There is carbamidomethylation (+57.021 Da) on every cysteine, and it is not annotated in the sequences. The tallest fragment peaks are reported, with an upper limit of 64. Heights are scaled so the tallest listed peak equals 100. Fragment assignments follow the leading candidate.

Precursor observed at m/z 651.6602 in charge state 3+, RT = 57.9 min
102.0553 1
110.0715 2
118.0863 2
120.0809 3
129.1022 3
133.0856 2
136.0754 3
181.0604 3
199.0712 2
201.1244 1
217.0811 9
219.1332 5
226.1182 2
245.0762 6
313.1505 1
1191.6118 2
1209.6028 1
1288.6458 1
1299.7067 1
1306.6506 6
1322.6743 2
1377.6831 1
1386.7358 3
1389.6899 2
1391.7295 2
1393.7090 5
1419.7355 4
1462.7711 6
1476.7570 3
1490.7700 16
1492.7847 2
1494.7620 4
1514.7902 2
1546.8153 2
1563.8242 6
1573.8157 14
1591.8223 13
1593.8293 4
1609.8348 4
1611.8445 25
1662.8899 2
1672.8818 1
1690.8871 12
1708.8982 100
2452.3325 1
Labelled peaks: imm. E at 102.0553; y1 at 118.0863; y2-H2O at 201.1244; a2 at 217.0811; y2 at 219.1332; internal PQ at 226.1182; b2 at 245.0762; internal PQS at 313.1505; y11 at 1299.7067; y12 at 1386.7358; y13 at 1514.7902; y14-H2O at 1593.8293; y14 at 1611.8445; y15-H2O at 1690.8871; y15 at 1708.8982
Best match: DEPPQSPWDRVKDLATV
Certainty: 0.90
PTMs: none
Formula: C86H133N23O29
Calculated mass: 1951.9640 Da
Precursor error: -2.7 ppm
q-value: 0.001
Source protein: Apolipoprotein A-I (APOA1, P02647)
Residues: 25-41
Measured neutral mass: 1951.959 Da

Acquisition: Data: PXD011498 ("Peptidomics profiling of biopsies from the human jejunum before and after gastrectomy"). Origin (species): Homo sapiens. Recorded for this sample: material: jejunum biopsy tissue; extract: peptides, guanidine HCl homogenate, acetonitrile precipitation, HLB solid phase extraction, reduced and alkylated. The peptides were not produced by a protease digestion step. Acquisition instrument: Q Exactive.